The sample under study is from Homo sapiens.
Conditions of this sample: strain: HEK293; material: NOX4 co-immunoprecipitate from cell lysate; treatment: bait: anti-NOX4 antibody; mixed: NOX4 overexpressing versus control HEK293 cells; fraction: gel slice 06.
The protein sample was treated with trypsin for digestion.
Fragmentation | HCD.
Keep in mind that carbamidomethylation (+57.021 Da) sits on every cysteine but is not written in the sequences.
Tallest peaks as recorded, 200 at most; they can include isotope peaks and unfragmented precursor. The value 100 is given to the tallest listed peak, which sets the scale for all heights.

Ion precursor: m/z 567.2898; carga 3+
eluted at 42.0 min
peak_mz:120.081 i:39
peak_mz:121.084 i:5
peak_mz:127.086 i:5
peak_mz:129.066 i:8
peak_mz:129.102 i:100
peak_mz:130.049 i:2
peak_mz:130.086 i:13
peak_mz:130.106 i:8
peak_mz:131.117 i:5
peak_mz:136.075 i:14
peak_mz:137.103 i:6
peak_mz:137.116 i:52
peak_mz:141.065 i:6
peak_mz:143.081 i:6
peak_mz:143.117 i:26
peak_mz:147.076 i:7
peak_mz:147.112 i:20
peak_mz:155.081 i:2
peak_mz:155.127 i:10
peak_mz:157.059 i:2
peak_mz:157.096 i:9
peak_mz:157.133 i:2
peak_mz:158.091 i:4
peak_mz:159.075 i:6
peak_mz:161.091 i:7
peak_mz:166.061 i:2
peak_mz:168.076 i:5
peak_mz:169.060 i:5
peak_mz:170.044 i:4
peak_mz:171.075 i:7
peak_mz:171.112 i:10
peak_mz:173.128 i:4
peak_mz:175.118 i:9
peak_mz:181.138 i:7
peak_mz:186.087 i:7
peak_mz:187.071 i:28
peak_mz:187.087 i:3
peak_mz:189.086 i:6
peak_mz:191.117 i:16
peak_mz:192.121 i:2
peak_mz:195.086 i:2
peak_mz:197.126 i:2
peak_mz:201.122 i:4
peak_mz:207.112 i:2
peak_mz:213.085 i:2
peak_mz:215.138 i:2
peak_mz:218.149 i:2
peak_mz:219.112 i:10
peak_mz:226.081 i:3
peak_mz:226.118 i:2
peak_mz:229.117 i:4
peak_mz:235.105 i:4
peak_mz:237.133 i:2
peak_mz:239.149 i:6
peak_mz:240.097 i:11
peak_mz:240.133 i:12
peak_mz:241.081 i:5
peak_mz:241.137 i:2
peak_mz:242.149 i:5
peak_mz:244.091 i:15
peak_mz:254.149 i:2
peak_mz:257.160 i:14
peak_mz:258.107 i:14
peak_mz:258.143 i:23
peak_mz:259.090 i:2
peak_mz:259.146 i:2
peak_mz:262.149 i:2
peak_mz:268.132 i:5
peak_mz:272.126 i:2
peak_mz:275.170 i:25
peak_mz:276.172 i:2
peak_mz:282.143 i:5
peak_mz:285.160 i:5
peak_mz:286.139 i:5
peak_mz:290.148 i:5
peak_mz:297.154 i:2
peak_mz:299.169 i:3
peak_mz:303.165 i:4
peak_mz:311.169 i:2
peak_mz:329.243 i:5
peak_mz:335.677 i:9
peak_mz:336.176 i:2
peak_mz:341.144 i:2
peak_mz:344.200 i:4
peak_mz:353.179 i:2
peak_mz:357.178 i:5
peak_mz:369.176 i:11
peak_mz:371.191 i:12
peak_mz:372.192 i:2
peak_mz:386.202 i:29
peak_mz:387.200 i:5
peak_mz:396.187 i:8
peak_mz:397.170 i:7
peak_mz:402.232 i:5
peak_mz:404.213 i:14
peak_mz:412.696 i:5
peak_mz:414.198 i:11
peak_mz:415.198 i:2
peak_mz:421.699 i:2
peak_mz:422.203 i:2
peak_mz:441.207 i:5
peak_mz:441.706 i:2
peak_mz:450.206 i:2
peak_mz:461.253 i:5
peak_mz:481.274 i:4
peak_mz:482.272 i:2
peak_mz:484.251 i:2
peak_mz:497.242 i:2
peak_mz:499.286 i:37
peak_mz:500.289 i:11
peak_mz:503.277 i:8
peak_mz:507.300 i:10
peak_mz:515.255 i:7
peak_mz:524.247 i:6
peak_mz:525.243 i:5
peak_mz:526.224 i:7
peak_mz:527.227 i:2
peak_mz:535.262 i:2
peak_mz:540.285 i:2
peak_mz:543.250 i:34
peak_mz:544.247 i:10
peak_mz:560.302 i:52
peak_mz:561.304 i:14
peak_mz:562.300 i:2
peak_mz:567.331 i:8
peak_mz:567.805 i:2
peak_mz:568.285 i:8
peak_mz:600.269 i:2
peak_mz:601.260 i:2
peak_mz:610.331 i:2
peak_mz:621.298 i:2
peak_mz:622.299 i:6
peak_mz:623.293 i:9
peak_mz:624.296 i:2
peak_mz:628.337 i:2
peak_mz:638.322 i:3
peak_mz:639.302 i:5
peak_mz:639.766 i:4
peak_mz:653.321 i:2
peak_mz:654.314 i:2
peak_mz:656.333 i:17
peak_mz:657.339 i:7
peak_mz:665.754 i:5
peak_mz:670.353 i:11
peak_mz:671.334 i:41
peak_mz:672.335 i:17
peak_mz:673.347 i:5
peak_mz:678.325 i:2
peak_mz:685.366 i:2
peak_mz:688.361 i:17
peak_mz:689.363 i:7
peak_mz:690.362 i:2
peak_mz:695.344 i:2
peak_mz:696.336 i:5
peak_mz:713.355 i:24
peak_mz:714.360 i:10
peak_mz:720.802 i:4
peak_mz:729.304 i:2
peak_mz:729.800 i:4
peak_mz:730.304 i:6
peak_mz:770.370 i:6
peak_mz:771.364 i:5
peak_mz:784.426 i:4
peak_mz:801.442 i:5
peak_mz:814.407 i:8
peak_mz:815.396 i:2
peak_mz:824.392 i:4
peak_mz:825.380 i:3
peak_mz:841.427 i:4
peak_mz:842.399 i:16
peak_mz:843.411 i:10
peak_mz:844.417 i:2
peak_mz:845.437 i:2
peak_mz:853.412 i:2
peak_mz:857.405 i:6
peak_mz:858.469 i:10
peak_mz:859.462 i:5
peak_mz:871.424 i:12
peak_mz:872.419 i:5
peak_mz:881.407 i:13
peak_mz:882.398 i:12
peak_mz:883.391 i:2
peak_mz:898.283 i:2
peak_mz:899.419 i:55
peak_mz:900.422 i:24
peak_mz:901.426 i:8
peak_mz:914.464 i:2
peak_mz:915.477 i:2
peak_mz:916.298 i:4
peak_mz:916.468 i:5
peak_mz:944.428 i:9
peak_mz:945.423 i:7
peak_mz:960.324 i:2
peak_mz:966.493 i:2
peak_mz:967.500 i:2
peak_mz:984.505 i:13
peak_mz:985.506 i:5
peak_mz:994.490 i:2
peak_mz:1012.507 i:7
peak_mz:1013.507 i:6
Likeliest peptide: QREELGQ[+0.9840]GLQGVEQK (98%)
PTMs: deamidation on Q7
Calculated mass: 1698.8537 Da
Precursor mass error: -3.6 ppm
Intensity explained: 51%
Bond coverage: 11 of 14
Protein match: Cytoskeleton-associated protein 4 (CKAP4, Q07065)
Neutral mass: 1698.848 Da
Order not fixed by the main ion series: Q1-E4
Labelled peaks: 129.102 [y1-18]; 130.086 [y1-17]; 130.106 [y1-18 M+1]; 147.112 [y1]; 244.091 [GQ[+0.9840]G internal]; 257.160 [y2-18]; 258.143 [y2-17]; 259.146 [y2-17 M+1]; 272.126 [b4(2+)]; 275.170 [y2]; 276.172 [y2 M+1]; 286.139 [GVE internal]; 299.169 [GLQ internal]; 335.677 [y6-18(2+)]; 336.176 [y6-18(2+) M+1]; 357.178 [b6(2+)]; 386.202 [y3-18]; 404.213 [y3]; 412.696 [b7-18(2+)]; 414.198 [QGVE internal]; 415.198 [QGVE internal M+1]; 421.699 [b7(2+)]; 422.203 [b7(2+) M+1]; 441.207 [b8-18(2+)]; 441.706 [b8-18(2+) M+1]; 503.277 [y4]; 515.255 [a4]; 525.243 [b4-18]; 526.224 [b4-17]; 527.227 [b4-17 M+1]; 543.250 [b4]; 560.302 [y5]; 561.304 [y5 M+1]; 628.337 [a5]; 638.322 [b5-18]; 639.302 [b5-17]; 656.333 [b5]; 657.339 [b5 M+1]; 670.353 [y6-18]; 671.334 [y6-17]; 672.335 [y6-17 M+1]; 688.361 [y6]; 689.363 [y6 M+1]; 690.362 [y6 M+2]; 695.344 [b6-18]; 696.336 [b6-17]; 713.355 [b6]; 714.360 [b6 M+1]; 784.426 [y7-17]; 801.442 [y7]; 814.407 [a7]; 824.392 [b7-18]; 825.380 [b7-17]; 841.427 [y8-17]; 842.399 [b7]; 858.469 [y8]; 871.424 [a8]; 881.407 [b8-18]; 882.398 [b8-17]; 899.419 [b8]; 900.422 [b8 M+1]; 901.426 [b8 M+2]; 984.505 [a9]; 985.506 [a9 M+1]; 994.490 [b9-18]; 1012.507 [b9]; 1013.507 [b9 M+1]